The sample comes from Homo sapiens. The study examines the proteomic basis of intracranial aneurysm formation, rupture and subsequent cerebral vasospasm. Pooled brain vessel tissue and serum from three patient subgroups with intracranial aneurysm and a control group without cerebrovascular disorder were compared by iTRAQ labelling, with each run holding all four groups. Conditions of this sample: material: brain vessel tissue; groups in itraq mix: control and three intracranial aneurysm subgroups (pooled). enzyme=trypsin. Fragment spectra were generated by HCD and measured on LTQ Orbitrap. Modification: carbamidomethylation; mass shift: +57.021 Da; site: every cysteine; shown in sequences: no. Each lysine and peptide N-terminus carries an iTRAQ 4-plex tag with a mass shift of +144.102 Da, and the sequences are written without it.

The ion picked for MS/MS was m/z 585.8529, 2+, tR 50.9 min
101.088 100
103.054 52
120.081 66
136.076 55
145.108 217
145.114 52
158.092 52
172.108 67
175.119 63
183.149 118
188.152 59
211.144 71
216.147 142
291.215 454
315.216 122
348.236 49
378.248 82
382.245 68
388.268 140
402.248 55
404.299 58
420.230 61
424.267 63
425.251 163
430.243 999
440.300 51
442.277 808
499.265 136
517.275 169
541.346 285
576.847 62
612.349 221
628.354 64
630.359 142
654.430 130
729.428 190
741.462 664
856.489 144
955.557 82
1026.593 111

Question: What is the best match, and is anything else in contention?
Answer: AVDSLVPIGR, probability 99%

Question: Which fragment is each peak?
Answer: 175.119 is y1, 442.277 is y4, 541.346 is y5, 654.430 is y6, 741.462 is y7, 856.489 is y8, 955.557 is y9, 216.147 is b1, 315.216 is b2, 430.243 is b3, 517.275 is b4, 630.359 is b5, 729.428 is b6, 158.092 is y1-17, 424.267 is y4-18, 425.251 is y4-17, 499.265 is b4-18, 612.349 is b5-18, 188.152 is a1, 402.248 is a3, 576.847 is p-18(2+), 183.149 is int PI-28, 211.144 is int PI, 145.108 is cleaved tag

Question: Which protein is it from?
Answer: ATP synthase F(1) complex subunit alpha, mitochondrial (ATP5F1A, P25705), residues 195 to 204.

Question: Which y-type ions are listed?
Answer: y1, y4, y5, y6, y7, y8 and y9.